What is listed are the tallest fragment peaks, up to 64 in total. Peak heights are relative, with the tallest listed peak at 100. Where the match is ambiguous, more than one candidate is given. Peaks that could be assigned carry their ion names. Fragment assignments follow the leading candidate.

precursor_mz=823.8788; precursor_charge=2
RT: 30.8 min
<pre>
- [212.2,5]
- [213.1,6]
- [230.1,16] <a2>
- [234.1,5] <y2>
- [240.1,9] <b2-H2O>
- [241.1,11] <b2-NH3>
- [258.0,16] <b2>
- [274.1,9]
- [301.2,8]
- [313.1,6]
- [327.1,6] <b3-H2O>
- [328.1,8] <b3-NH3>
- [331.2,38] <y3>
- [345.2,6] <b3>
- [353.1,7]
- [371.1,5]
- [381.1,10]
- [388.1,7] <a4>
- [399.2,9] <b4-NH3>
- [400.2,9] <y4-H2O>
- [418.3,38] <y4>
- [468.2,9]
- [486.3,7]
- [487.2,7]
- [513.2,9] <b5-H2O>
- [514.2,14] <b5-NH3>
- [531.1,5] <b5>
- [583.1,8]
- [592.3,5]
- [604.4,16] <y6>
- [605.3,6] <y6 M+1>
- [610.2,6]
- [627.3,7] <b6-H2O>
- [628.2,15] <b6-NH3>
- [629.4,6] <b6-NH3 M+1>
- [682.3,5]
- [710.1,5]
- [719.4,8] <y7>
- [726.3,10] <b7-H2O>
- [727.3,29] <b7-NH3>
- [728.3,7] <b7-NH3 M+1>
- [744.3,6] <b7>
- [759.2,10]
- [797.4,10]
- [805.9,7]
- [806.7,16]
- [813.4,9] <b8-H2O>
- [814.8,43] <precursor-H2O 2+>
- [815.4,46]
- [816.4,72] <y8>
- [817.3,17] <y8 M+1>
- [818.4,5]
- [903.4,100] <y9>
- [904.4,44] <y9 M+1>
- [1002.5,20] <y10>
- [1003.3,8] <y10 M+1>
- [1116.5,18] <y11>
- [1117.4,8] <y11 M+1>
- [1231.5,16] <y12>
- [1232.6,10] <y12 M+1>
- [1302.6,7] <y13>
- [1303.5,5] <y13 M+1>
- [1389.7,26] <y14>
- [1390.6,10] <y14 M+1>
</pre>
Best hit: QESADNVSPDSVSPSK, probability 99%
PTMs: none
Theoretical neutral mass: 1645.7431 Da
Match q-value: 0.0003
Precursor neutral mass: 1645.743 Da
Termini: one end was not made by the enzyme

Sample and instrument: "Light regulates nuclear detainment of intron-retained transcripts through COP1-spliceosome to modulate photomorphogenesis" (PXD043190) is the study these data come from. The sample comes from Arabidopsis thaliana. Recorded for this sample: genotype: DCS5 overexpression (YFP tag); treatment: immunoprecipitation bait DCS5 (YFP tag). Peptides were produced with trypsin as the protease. Instrument used: Orbitrap Fusion. Fragmentation used: HCD. Fragment m/z values are accurate only to about 0.5.